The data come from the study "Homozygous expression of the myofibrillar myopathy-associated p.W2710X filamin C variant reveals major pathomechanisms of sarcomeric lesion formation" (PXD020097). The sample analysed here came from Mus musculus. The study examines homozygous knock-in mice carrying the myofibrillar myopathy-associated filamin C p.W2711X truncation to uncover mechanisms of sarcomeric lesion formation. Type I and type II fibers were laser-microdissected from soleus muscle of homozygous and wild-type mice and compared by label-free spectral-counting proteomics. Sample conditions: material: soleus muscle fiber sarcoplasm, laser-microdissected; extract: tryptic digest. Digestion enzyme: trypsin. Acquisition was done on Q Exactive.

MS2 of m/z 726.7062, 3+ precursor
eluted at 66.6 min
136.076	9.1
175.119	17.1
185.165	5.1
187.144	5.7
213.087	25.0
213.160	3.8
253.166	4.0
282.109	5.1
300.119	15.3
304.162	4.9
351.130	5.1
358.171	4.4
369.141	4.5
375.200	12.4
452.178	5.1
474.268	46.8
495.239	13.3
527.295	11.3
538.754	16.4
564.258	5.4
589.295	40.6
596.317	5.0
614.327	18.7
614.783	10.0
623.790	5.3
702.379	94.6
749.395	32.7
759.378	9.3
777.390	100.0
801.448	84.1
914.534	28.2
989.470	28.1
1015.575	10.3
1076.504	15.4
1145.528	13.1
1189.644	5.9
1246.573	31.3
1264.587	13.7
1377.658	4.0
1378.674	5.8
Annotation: 175.119: y1 | 304.162: y2 | 375.200: y3 | 474.268: y4 | 589.295: y5 | 702.379: y6 | 801.448: y7 | 914.534: y8 | 1015.575: y9 | 1189.644: y11 | 527.295: b4 | 614.327: b5 | 777.390: b6 | 989.470: b8 | 495.239: b8^2+ | 1076.504: b9 | 538.754: b9^2+ | 1264.587: b11 | 1377.658: b12 | 358.171: y3-NH3 | 596.317: b5-H2O | 759.378: b6-H2O | 1145.528: b10-H2O | 1246.573: b11-H2O | 623.790: b11-H2O^2+ | 749.395: a6 | 185.165: LV-CO internal | 213.087: PD internal | 213.160: LV internal | 282.109: PDS-H2O internal | 300.119: PDS internal | 136.076: Imm-Y
Call: (cam)-IRAESYPDSSTLVIDVAER (confidence 60%); or IRAE(cam)SYPDSSTLVIDVAER (confidence 10%)
Measured neutral mass: 2177.097 Da